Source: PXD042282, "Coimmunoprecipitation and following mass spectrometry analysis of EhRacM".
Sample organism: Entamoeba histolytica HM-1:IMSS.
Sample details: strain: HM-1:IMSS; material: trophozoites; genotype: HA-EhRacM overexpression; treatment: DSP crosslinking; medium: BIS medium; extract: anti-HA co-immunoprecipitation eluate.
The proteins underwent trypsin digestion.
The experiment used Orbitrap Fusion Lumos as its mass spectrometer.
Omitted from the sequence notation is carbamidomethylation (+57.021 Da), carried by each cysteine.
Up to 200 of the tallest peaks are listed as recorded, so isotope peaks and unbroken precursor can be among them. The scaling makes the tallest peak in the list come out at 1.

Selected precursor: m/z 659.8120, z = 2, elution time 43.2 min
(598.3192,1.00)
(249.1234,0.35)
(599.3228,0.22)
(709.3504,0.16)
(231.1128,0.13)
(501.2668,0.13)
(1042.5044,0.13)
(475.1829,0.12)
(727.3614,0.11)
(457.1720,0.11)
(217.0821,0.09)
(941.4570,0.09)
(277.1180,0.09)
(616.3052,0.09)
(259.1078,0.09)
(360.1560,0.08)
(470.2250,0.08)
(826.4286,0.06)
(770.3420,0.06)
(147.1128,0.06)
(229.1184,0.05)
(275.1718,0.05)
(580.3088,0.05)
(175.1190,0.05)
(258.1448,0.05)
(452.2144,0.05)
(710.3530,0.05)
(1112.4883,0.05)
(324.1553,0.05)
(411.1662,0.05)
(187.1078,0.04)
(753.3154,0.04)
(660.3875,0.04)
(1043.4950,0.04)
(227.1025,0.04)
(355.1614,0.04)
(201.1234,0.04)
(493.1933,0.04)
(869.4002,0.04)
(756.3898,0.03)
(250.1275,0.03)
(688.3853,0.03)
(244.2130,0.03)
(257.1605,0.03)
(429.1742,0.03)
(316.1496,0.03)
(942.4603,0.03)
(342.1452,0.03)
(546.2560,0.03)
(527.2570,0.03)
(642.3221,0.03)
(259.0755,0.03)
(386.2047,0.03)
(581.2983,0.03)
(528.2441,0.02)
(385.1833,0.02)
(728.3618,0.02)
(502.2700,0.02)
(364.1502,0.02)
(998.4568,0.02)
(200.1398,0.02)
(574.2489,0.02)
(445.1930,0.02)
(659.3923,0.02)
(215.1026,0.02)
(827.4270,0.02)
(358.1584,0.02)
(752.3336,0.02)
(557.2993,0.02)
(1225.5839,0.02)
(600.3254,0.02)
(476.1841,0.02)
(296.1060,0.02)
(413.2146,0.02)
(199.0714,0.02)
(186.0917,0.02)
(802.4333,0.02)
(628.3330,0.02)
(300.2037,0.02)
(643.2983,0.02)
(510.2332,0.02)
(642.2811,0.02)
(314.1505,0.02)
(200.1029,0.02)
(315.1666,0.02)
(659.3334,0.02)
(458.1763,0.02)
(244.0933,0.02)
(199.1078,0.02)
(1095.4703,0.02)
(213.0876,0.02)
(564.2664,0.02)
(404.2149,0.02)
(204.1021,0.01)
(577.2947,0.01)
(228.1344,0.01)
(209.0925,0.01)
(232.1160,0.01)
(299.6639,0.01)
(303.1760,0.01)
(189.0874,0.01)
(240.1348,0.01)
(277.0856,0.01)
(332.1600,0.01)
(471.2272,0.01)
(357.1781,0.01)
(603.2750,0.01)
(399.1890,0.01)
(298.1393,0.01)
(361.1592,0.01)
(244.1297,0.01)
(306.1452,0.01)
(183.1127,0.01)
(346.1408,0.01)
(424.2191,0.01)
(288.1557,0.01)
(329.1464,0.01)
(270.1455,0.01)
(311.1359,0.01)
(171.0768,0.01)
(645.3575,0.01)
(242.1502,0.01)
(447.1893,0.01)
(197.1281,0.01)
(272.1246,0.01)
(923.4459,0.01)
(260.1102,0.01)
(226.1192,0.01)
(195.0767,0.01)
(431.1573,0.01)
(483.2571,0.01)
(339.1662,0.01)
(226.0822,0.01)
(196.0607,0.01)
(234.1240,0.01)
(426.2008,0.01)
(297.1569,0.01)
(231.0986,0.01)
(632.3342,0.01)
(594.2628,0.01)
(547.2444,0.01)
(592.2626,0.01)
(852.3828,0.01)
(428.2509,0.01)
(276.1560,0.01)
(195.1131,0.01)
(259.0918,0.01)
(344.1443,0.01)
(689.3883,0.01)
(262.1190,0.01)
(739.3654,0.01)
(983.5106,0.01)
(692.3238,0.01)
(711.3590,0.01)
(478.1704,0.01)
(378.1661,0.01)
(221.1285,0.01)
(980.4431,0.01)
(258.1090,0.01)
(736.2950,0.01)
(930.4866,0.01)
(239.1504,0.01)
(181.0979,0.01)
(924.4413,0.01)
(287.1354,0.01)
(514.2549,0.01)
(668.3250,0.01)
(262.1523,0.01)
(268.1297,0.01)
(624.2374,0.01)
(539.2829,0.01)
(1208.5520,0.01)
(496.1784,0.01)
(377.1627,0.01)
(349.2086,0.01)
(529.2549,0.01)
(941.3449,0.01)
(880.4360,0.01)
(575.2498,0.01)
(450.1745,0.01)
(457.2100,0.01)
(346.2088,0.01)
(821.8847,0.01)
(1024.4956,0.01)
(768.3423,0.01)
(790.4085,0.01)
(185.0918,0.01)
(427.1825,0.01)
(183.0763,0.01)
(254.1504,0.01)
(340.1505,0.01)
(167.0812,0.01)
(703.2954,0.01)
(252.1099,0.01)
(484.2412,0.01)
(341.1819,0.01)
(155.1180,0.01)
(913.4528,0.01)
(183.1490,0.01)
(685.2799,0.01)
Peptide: EFTDVEPPEQK
Chance of being right: 99%
Theoretical neutral mass: 1317.6089 Da | Precursor mass error: +0.4 ppm | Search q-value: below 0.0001 | Order not shown by the fragments: E1-F2
Peak assignments: {"147.1128": "y1", "187.1078": "int(DV-CO)", "189.0874": "int(TD-CO)", "195.1131": "int(PP)", "199.0714": "int(TD-H2O)", "199.1078": "int(EP-CO)", "201.1234": "int(VE-CO)", "209.0925": "int(EP-H2O)", "215.1026": "int(DV)", "217.0821": "int(TD)", "227.1025": "int(EP)", "229.1184": "int(VE)", "249.1234": "a2", "250.1275": "a2+i", "257.1605": "y2-H2O", "258.1090": "int(EQ)", "258.1448": "y2-NH3", "259.1078": "b2-H2O", "260.1102": "b2-H2O+i", "275.1718": "y2", "277.1180": "b2", "298.1393": "int(TDV-H2O)", "299.6639": "y5²⁺", "306.1452": "int(EPP-H2O)", "316.1496": "int(TDV)", "324.1553": "int(EPP)", "344.1443": "int(DVE)", "346.1408": "int(FTD-H2O)", "355.1614": "int(PEQ)", "360.1560": "b3-H2O", "361.1592": "b3-H2O+i", "364.1502": "int(FTD)", "378.1661": "b3", "386.2047": "y3-H2O", "404.2149": "y3", "445.1930": "int(TDVE)", "452.2144": "int(PPEQ)", "475.1829": "b4-H2O", "476.1841": "b4-H2O+i", "483.2571": "y4-H2O", "484.2412": "y4-NH3", "493.1933": "b4", "501.2668": "y4", "502.2700": "y4+i", "564.2664": "a5", "574.2489": "b5-H2O", "575.2498": "b5-H2O+i", "580.3088": "y5-H2O", "581.2983": "y5-NH3", "592.2626": "b5", "598.3192": "y5", "599.3228": "y5+i", "600.3254": "y5+2i", "703.2954": "b6-H2O", "709.3504": "y6-H2O", "710.3530": "y6-H2O+i", "711.3590": "y6-H2O+2i", "727.3614": "y6", "728.3618": "y6+i", "826.4286": "y7", "827.4270": "y7+i", "923.4459": "y8-H2O", "924.4413": "y8-H2O+i", "941.4570": "y8", "942.4603": "y8+i", "1024.4956": "y9-H2O", "1042.5044": "y9"}